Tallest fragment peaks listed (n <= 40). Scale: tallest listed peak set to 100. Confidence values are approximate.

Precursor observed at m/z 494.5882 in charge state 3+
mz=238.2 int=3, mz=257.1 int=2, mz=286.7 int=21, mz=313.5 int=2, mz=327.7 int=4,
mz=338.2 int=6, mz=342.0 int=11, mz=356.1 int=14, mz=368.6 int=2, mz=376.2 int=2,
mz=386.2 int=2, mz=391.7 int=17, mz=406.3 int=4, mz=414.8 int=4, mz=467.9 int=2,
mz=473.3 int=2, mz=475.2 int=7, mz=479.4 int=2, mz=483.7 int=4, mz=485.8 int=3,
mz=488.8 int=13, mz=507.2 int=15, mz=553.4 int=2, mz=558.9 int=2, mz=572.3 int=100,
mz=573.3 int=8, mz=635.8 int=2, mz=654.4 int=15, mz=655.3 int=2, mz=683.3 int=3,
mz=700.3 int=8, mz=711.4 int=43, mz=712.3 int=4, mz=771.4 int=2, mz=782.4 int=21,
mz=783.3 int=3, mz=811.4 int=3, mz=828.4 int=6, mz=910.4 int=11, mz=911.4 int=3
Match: [+229.1629]-NYFGAQPHYR (99%)
Molecular formula: C66[13C]4H97N18[15N]O17; Calculated monoisotopic mass: 1480.7414 Da; Mass error: +0.9 ppm; Share of listed intensity explained: 84%; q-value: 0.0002; Neutral mass: 1480.743 Da; Order not fixed by the main ion series: N1-Y2, Y9-R10
Ions assigned: 238.2 y3^2; 286.7 y4^2; 338.2 y2; 356.1 b4^2; 391.7 b5^2; 414.8 y7^2; 475.2 y3; 507.2 b2; 572.3 y4; 573.3 y4 iso1; 654.4 b3; 655.3 b3 iso1; 700.3 y5; 711.4 b4; 712.3 b4 iso1; 771.4 y6; 782.4 b5; 783.3 b5 iso1; 811.4 y7-17; 828.4 y7; 910.4 b6; 911.4 b6 iso1

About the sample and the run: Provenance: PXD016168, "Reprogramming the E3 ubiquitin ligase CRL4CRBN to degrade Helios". The material is from Homo sapiens. Experimental condition: run type: fraction series; strain: Jurkat; material: cells; health: T-cell acute lymphoblastic leukemia cell line; time: 4 hours; tmt channels: vehicle (DMSO) x3, ALV1 1 µM, ALV2 1 µM; fraction: 4. Protein digestion was performed with trypsin. Instrument: Orbitrap Fusion Lumos (fragmentation by CID). MS2 resolution: low (0.5 m/z tolerance).